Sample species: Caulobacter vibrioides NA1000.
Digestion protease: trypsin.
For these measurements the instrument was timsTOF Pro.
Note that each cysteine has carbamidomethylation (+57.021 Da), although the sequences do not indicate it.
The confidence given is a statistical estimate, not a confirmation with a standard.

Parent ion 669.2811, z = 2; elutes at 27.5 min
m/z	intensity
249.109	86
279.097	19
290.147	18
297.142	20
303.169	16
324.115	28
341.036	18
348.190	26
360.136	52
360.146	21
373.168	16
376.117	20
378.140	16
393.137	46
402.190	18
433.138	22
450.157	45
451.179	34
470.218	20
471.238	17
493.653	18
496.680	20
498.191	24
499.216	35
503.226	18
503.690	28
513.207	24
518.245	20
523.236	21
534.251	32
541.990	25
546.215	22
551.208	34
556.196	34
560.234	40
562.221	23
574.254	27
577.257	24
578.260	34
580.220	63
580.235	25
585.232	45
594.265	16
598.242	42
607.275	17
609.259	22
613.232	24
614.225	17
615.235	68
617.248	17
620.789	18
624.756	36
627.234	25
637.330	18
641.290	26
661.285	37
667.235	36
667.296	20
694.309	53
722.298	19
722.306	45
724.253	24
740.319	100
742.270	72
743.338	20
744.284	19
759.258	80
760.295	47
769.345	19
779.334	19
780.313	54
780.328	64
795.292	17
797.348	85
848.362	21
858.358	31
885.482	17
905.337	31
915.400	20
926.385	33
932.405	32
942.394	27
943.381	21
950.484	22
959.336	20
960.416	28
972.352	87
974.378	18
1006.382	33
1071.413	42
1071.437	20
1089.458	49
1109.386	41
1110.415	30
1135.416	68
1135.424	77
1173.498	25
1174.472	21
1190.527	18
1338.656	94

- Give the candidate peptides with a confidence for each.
  AIYDNYGYETE [0.99]

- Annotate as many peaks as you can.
  249.109 y(2)+, 348.190 b(3)+, 360.136 y(3)-H2O+, 560.234 b(5)-NH3+, 577.257 b(5)+, 580.220 y(5)-H2O+, 598.242 y(5)+, 722.306 b(6)-H2O+, 740.319 b(6)+, 779.334 b(7)-H2O+, 780.313 b(7)-NH3+, 797.348 b(7)+, 942.394 b(8)-H2O+, 943.381 b(8)-NH3+, 960.416 b(8)+, 972.352 y(8)-H2O+, 1071.437 b(9)-H2O+, 1089.458 b(9)+, 1135.424 y(9)-H2O+

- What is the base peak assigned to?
  The m/z 740.319 peak is b(6)+, meaning the first 6 residues (AIYDNY), charge 1+.